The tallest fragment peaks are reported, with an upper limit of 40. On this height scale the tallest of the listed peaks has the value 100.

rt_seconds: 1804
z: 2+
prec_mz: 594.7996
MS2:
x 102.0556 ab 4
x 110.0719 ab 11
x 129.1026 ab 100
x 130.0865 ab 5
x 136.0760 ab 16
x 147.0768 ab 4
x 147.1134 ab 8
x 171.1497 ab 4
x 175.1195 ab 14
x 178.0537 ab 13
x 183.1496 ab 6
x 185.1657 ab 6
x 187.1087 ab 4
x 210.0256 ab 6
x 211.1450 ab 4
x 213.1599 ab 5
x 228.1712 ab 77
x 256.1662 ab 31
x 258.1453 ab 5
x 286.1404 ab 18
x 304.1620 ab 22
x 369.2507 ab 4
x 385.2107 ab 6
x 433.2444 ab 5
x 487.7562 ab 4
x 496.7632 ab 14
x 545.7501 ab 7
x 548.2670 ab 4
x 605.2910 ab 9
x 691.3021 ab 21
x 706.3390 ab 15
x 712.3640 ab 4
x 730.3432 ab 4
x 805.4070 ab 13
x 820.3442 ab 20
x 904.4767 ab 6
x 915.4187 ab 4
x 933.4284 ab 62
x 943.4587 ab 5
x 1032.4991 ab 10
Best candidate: [Carbamidomethyl]-VVLEGNTDER (0.80) / other (0.20)
Measured neutral mass: 1187.585 Da
Explained peaks: y1 at 175.1195, y2 at 304.1620, y6 at 691.3021, y7 at 820.3442, y8 at 933.4284, y9 at 1032.4991, b2 at 256.1662, b3 at 369.2507, y8-H2O at 915.4187, a1 at 129.1026, a2 at 228.1712, internal VL-CO at 185.1657, internal VL at 213.1599, imm. E at 102.0556

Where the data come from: Digestion was done with trypsin. The peptide ions were fragmented by HCD; the mass spectrometer was Q Exactive.